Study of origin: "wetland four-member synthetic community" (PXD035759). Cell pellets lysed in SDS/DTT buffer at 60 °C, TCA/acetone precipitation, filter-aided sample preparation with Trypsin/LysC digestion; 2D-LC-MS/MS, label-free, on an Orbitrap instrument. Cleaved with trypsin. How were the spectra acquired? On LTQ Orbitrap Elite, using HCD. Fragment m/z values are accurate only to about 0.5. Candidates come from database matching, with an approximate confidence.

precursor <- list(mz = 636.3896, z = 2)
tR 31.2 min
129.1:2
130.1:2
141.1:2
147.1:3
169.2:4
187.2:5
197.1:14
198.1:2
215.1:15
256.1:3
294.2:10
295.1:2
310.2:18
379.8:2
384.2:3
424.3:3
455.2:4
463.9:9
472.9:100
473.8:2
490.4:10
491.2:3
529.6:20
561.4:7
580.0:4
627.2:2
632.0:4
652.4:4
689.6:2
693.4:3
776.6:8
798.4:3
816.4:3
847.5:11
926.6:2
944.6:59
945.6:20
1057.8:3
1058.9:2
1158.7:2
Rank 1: ITIPASKAPVFK
Estimated probability: 99%
Modified residues: none; Formula: C61H102N14O15; Error: -0.2 ppm; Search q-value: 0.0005; Taxon: Ruminiclostridium cellulolyticum; Neutral mass: 1270.765 Da; Peptide ends: one end was not made by the enzyme; Stretches of unproven order: S6-K7, P9-V10
Labelled peaks:
mz,ion
129.1,y(1)-H2O
147.1,y(1)
187.2,a(2)
197.1,b(2)-H2O
215.1,b(2)
294.2,y(2)
310.2,b(3)-H2O
379.8,y(7)-H2O²⁺
424.3,y(8)²⁺
463.9,y(9)-H2O²⁺
472.9,y(9)²⁺
490.4,y(4)
491.2,y(4) 13C
529.6,y(10)²⁺
561.4,y(5)
580.0,y(11)²⁺
693.4,b(7)-H2O
776.6,y(7)
847.5,y(8)
926.6,y(9)-H2O
944.6,y(9)
945.6,y(9) 13C
1057.8,y(10)
1058.9,y(10) 13C
1158.7,y(11)